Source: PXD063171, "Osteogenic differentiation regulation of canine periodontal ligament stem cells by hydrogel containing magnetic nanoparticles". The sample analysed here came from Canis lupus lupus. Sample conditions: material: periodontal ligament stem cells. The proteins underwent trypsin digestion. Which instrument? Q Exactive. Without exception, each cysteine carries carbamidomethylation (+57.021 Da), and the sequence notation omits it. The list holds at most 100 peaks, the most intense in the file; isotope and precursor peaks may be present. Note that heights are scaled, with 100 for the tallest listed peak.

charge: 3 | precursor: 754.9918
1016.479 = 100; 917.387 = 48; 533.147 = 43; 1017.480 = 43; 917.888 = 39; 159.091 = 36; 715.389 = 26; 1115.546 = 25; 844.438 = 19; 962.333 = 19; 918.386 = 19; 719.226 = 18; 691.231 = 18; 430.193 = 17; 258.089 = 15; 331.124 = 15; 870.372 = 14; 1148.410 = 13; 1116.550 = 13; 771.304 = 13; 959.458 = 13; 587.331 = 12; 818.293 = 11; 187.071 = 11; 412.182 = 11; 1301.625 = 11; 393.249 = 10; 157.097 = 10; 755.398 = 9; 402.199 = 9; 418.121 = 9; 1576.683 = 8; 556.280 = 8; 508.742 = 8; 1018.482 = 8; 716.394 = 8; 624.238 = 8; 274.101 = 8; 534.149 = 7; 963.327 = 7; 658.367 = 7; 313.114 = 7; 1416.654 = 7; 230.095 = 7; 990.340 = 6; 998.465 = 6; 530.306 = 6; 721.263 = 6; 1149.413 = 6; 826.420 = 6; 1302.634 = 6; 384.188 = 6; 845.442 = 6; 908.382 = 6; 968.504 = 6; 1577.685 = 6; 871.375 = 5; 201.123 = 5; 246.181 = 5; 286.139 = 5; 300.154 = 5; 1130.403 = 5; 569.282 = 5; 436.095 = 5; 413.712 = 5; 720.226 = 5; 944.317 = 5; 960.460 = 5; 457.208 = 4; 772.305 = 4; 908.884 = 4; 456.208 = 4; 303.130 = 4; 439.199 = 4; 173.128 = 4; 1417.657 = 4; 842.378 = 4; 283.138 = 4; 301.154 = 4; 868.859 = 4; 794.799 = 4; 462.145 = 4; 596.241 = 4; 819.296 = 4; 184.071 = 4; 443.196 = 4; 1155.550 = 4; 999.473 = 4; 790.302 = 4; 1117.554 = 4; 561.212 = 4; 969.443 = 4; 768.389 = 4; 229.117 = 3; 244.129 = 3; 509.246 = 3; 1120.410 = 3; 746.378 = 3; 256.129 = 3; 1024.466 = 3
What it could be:
1. VGSGEPCCDWVGDEGAGHFVK, very strong
PTMs: only the fixed ones
Calculated mass: 2261.9470 Da
Error: +2.9 ppm
Share of listed intensity explained: 80%
Bond coverage: 18 of 20
Protein: 6-phosphogluconate dehydrogenase, decarboxylating (PGD, A0A8C0NZ22)
Species: Canis lupus
Neutral mass: 2261.954 Da
Order not shown by the fragments: V1-G2, V20-K21
Marked peaks:
  157.097 b2
  159.091 imm W
  187.071 int GE
  230.095 int PC-CO
  244.129 b3
  246.181 y2
  258.089 int PC
  274.101 int SGE
  283.138 b4-H2O
  301.154 b4
  331.124 int GSGE
  393.249 y3
  402.199 a5
  412.182 b5-H2O
  413.712 y8-H2O²⁺
  418.121 int PCC
  430.193 b5
  436.095 int CCD
  462.145 int CDW
  508.742 y10²⁺
  509.246 y10²⁺ M+1
  530.306 y4
  533.147 int PCCD
  534.149 int PCCD M+1
  561.212 int CDWV
  587.331 y5
  658.367 y6
  715.389 y7
  716.394 y7 M+1
  719.226 int PCCDW
  720.226 int PCCDW M+1
  818.293 int PCCDWV
  819.296 int PCCDWV M+1
  826.420 y8-H2O
  844.438 y8
  845.442 y8 M+1
  868.859 y15²⁺
  908.382 y16-H2O²⁺
  908.884 y16-H2O²⁺ M+1
  917.387 y16²⁺
  917.888 y16²⁺ M+1
  918.386 y16²⁺ M+2
  944.317 b9-H2O
  959.458 y9
  960.460 y9 M+1
  962.333 b9
  998.465 y10-H2O
  999.473 y10-H2O M+1
  1016.479 y10
  1017.480 y10 M+1
  1018.482 y10 M+2
  1115.546 y11
  1116.550 y11 M+1
  1117.554 y11 M+2
  1120.410 a10
  1130.403 b10-H2O
  1148.410 b10
  1149.413 b10 M+1
  1301.625 y12
  1302.634 y12 M+1
  1416.654 y13
  1417.657 y13 M+1
  1576.683 y14
  1577.685 y14 M+1